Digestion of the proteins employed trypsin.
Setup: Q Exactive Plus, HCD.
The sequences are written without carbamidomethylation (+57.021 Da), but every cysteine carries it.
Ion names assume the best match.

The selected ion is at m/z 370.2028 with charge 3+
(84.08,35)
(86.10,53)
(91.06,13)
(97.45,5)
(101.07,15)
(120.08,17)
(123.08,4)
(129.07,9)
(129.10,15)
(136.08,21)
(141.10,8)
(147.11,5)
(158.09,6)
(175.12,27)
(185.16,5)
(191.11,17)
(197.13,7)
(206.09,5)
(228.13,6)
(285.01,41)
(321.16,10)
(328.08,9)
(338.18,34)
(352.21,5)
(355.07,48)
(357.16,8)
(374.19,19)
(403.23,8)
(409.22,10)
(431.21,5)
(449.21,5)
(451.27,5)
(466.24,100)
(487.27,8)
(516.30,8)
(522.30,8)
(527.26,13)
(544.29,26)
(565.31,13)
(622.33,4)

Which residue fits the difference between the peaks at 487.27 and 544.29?
gap=57.02; residue=glycine (G); residue mass=57.02

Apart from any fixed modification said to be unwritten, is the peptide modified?
No.

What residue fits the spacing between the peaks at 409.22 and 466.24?
A difference of 57.02 is observed; it matches glycine (G), residue mass 57.02.

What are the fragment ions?
84.08 immonium K-17
86.10 immonium L/I
101.07 int. GA-28
129.07 int. GA
136.08 immonium Y
158.09 y1-17
175.12 y1
228.13 int. NL
321.16 y2-17
338.18 y2
357.16 b3-17
374.19 b3
409.22 y3
449.21 y4-17
466.24 y4
487.27 b4
527.26 b5-17
544.29 b5
565.31 y5
622.33 y6

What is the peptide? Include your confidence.
KMNLGVGAYR
Estimated confidence: confident
Could also be: none

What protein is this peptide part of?
Aspartate aminotransferase, mitochondrial (Got2, P05202), residues 59 to 68.

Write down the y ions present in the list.
y1, y2, y3, y4, y5 and y6.

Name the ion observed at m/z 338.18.
m/z 338.18 is y2: the last 2 residues (YR), charge 1+.